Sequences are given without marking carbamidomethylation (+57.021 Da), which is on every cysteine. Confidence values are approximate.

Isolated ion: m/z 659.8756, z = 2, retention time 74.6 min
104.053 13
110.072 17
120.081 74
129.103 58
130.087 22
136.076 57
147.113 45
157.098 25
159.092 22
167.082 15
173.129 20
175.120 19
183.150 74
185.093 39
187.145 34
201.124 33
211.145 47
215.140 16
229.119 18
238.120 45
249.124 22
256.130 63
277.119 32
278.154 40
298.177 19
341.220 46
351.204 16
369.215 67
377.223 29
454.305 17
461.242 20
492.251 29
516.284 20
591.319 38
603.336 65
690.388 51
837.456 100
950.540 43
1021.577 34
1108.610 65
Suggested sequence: LPSALFVVDVMK (prob. 99%)
Modifications: none; Molecular formula: C62H103N13O16S; Calculated monoisotopic mass: 1317.7366 Da; Precursor error: +0.0 ppm; Intensity explained: 80%; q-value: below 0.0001; Measured neutral mass: 1317.737 Da; Stretches of unproven order: none
Peak identities: imm M at 104.053, imm F at 120.081, y1-H2O at 129.103, y1-NH3 at 130.087, y1 at 147.113, internal PS-CO at 157.098, internal PS-H2O at 167.082, a2 at 183.150, internal PS at 185.093, b2 at 211.145, internal PSA-H2O at 238.120, internal PSA at 256.130, y2 at 278.154, b3 at 298.177, a4 at 341.220, b4-H2O at 351.204, b4 at 369.215, y3 at 377.223, internal FVVD at 461.242, y4 at 492.251, internal PSALF at 516.284, y5 at 591.319, y11++ at 603.336, y6 at 690.388, y7 at 837.456, y8 at 950.540, y9 at 1021.577, y10 at 1108.610

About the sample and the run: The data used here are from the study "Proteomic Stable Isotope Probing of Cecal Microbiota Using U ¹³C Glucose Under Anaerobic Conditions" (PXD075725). Proteomic stable isotope probing was used to identify active members of mouse cecal microbiota that assimilate carbon from glucose. Cecal microbiota were incubated anaerobically in deoxygenated M9 medium with 100% U-13C glucose, and proteins were analysed by metaproteomics to measure 13C incorporation. Recorded for this sample: organism: mouse cecal microbiota; treatment: 100% U-13C glucose labelling; medium: deoxygenated M9 medium with 0.3 g/L sodium thioglycolate; setting: anaerobic incubation. Enzyme: trypsin. The fragmentation method was HCD, and the measurements were made on Orbitrap Fusion Lumos.